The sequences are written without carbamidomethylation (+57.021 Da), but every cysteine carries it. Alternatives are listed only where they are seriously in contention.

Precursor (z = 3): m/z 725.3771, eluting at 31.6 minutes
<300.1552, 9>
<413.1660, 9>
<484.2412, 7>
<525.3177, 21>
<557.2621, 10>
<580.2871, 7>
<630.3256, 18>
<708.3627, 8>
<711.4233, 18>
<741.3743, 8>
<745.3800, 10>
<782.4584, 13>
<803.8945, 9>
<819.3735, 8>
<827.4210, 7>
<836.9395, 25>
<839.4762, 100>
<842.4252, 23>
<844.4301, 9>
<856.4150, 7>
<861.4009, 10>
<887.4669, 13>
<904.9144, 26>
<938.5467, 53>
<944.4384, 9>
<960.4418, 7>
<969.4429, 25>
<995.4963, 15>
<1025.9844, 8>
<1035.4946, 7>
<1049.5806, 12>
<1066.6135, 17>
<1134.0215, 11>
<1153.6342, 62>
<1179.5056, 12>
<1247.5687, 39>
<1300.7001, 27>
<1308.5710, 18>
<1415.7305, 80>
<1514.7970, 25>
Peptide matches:
1) ALDTTGTVDFSQVGASVHQLK 99%
Modified residues: none
Formula: C94H152N26O33
Precursor error: +3.7 ppm
Measured neutral mass: 2173.109 Da
Fragment assignments: 300.1552 is b3 | 484.2412 is b5-18 | 525.3177 is y4 | 708.3627 is y13^2 | 711.4233 is y6 | 741.3743 is b8-18 | 782.4584 is y7 | 836.9395 is y16^2 | 839.4762 is y8 | 856.4150 is b9-18 | 887.4669 is y17^2 | 938.5467 is y9 | 995.4963 is y19^2 | 1049.5806 is y10-17 | 1066.6135 is y10 | 1153.6342 is y11 | 1300.7001 is y12 | 1415.7305 is y13 | 1514.7970 is y14

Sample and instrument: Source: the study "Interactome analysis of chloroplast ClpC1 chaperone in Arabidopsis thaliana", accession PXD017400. Material from Arabidopsis thaliana was analysed. Conditions of this sample: material: rosette leaf, StrepTactin affinity eluate. The digestion used trypsin. Which instrument? Q Exactive.